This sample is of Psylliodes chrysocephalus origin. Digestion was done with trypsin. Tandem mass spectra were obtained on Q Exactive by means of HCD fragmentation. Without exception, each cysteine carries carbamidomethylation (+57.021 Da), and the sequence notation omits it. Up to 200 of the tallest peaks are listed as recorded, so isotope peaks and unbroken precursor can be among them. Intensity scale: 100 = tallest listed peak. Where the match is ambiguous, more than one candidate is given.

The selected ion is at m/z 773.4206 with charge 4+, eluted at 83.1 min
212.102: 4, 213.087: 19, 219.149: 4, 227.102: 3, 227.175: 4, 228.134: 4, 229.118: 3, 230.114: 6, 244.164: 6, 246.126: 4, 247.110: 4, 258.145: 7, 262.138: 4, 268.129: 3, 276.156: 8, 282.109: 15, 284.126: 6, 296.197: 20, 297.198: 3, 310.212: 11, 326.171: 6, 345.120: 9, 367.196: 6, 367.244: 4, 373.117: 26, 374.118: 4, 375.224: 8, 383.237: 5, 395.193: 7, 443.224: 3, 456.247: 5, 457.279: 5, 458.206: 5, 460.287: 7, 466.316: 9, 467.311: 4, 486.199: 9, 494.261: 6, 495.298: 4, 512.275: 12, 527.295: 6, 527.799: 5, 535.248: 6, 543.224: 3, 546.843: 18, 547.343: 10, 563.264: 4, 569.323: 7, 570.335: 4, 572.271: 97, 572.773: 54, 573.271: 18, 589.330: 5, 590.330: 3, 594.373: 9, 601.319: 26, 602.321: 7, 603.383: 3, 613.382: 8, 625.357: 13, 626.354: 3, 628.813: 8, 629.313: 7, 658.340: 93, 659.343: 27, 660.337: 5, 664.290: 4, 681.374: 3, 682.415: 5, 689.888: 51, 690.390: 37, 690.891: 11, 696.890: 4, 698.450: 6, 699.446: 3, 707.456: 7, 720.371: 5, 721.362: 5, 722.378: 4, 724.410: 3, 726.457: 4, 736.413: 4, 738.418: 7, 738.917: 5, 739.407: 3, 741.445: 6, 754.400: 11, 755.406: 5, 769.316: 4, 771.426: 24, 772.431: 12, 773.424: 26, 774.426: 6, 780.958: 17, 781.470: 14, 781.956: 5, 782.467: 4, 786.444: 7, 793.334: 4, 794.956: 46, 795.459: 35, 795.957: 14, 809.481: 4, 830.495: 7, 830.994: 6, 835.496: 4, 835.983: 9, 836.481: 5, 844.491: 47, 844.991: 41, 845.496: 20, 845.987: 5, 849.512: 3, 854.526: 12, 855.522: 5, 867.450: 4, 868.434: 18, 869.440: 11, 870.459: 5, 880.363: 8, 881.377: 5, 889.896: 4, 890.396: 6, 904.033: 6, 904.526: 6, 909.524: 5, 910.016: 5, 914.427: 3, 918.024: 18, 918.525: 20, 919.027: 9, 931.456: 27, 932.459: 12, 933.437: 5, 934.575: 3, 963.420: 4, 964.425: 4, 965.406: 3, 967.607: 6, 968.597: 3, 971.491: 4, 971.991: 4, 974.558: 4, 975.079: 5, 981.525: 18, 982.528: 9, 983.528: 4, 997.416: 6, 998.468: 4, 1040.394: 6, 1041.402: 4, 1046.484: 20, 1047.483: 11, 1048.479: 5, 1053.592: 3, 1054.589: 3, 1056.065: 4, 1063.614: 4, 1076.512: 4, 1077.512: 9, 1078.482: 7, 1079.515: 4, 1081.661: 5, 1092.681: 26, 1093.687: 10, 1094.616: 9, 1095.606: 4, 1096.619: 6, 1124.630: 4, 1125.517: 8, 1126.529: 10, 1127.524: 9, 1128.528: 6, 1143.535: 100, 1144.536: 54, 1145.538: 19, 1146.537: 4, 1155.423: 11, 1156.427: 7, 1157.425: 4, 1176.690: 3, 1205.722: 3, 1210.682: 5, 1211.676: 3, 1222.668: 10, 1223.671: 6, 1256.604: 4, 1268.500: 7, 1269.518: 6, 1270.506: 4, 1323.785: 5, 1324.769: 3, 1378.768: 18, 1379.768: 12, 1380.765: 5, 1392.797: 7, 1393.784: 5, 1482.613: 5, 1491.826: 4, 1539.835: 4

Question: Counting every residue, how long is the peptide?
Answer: It contains 27 residues.

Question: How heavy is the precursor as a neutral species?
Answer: The calculation (m/z − 1.00728) × 4 returns 3089.653 Da.

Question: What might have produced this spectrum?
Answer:
#1 PVVSELENLLQRPIVFLPDCIGPEVEK - 99%

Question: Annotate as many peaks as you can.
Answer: int PD = 213.087 | int PE = 227.102 | int LL = 227.175 | int NL = 228.134 | int EV = 229.118 | y2-H2O = 258.145 | y2 = 276.156 | int GPE = 284.126 | b3 = 296.197 | b3 M+1 = 297.198 | int PIV = 310.212 | int LPD = 326.171 | int RPI = 367.244 | int PDC = 373.117 | int PDC M+1 = 374.118 | y3 = 375.224 | int PIVF = 457.279 | int RPIV = 466.316 | int LPDC = 486.199 | b5-H2O = 494.261 | b5 = 512.275 | int PDCIG = 543.224 | y10-H2O++ = 563.264 | y10++ = 572.271 | y10++ M+1 = 572.773 | y10++ M+2 = 573.271 | y5 = 601.319 | y5 M+1 = 602.321 | b6 = 625.357 | y11++ = 628.813 | y11++ M+1 = 629.313 | y6 = 658.340 | y6 M+1 = 659.343 | b12-NH3++ = 681.374 | b12++ = 689.888 | b12++ M+1 = 690.390 | b12++ M+2 = 690.891 | b13++ = 738.418 | b13++ M+1 = 738.917 | b7 = 754.400 | b7 M+1 = 755.406 | y7 = 771.426 | y7 M+1 = 772.431 | p++++ = 773.424 | b14-NH3++ = 786.444 | b14++ = 794.956 | b14++ M+1 = 795.459 | b14++ M+2 = 795.957 | b15-NH3++ = 835.983 | b15-NH3++ M+1 = 836.481 | b15++ = 844.491 | b15++ M+1 = 844.991 | b15++ M+2 = 845.496 | b8 = 868.434 | b8 M+1 = 869.440 | y8-NH3 = 914.427 | b16++ = 918.024 | b16++ M+1 = 918.525 | b16++ M+2 = 919.027 | y8 = 931.456 | y8 M+1 = 932.459 | b17++ = 974.558 | b9 = 981.525 | b9 M+1 = 982.528 | b9 M+2 = 983.528 | y9 = 1046.484 | y9 M+1 = 1047.483 | y9 M+2 = 1048.479 | b10 = 1094.616 | y10-H2O = 1125.517 | y10-H2O M+1 = 1126.529 | y10-H2O M+2 = 1127.524 | y10-H2O M+3 = 1128.528 | y10 = 1143.535 | y10 M+1 = 1144.536 | y10 M+2 = 1145.538 | y10 M+3 = 1146.537 | b11 = 1222.668 | b11 M+1 = 1223.671 | b12 = 1378.768 | b12 M+1 = 1379.768 | b12 M+2 = 1380.765

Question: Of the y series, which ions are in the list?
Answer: y2, y3, y5, y6, y7, y8, y9, y10 and y11.

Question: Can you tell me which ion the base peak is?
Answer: The ion at m/z 1143.535 is y10, corresponding to the last 10 residues (PDCIGPEVEK), charge 1+.